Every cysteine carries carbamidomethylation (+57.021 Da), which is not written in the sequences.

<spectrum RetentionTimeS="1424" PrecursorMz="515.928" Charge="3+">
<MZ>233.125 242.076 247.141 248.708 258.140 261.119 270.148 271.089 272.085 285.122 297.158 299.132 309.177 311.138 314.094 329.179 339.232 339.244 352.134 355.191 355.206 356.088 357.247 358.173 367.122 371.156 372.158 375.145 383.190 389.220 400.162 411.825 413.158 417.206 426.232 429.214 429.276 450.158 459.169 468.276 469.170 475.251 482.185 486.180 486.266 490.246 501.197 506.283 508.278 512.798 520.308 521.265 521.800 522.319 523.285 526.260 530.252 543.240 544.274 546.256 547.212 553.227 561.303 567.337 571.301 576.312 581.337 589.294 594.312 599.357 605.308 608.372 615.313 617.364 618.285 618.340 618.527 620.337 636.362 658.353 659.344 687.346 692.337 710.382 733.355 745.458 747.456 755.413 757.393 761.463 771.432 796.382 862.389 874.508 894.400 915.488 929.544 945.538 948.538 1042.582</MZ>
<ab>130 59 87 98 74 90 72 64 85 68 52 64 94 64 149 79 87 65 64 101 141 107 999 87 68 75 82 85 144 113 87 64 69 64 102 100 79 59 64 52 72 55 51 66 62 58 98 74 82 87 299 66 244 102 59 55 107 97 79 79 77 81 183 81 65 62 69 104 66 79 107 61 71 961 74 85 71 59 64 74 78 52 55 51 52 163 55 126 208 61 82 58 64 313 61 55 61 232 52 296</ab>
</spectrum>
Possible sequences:
#1 TESDAPAEKPYPLK: 0.99
Mods: none
Theoretical neutral mass: 1544.7722 Da
Intensity explained: 40%
Backbone bonds with an ion: 8 of 13
Protein: Basic proline-rich protein (LOC113046465, A0A6P6JTS6)
Precursor neutral mass: 1544.762 Da
Residues whose order the peaks leave open: T1-E2, S3-A5, P12-K14
Interpreted peaks: internal AEK 329.179, y3 357.247, internal PYP 358.173, internal SDAP 371.156, internal KPY 389.220, internal PAEK 426.232, b5-H2O 486.180, internal KPYP 486.266, y9-H2O^2+ 512.798, y4 520.308, y9^2+ 521.800, internal PAEKP 523.285, y5 617.364, y12^2+ 658.353, y6 745.458, y7 874.508, y8 945.538, y9 1042.582

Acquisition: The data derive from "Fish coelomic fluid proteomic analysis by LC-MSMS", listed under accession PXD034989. Digestion of the proteins employed trypsin. Acquisition instrument: timsTOF Pro.